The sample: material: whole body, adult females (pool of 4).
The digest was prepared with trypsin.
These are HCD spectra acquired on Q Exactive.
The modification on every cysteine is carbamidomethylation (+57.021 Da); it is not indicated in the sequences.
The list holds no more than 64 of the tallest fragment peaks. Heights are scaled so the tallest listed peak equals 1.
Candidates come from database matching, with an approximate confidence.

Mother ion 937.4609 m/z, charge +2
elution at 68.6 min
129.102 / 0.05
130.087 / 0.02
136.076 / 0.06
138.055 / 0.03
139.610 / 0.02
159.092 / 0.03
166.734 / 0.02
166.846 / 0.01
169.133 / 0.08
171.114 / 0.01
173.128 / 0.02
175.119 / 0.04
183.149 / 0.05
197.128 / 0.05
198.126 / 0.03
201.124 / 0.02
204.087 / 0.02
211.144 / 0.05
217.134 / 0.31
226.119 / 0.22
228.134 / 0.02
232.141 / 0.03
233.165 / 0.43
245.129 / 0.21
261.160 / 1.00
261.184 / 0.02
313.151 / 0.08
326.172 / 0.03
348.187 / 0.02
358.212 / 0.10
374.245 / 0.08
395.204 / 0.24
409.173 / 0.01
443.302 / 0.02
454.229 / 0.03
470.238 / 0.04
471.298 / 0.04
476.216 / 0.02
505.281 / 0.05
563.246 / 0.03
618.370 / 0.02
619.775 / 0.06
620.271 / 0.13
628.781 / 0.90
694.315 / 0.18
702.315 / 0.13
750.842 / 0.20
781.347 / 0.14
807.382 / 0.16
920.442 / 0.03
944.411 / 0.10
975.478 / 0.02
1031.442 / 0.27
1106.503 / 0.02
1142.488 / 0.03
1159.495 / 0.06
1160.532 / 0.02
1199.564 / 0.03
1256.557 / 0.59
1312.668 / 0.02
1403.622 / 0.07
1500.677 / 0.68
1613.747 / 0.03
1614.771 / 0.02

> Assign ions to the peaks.
b2 261.160
y11++ 628.781
y13 1500.677
y11 1256.557
a2 233.165
int PF-CO 217.134
y9 1031.442
y3 395.204
int PQ 226.119
int PF 245.129
y13++ 750.842
y6 694.315
y14++ 807.382
y7 781.347
y12++ 702.315
y11-NH3++ 620.271
int FIP 358.212
y8 944.411
int PQS 313.151
b3 374.245
y12 1403.622
imm. Y 136.076
y11-H2O++ 619.775
y10 1159.495
int IP-CO 183.149
int FIPF 505.281
int IP 211.144
int PFPQ 470.238
b4 471.298
y1 175.119
y2 232.141
int PQSYS 563.246
int PQ-CO 198.126
y14 1613.747
int PQSY 476.216
a4 443.302
b5 618.370

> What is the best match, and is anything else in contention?
IFIPFPQSYSPSDYGR, 99%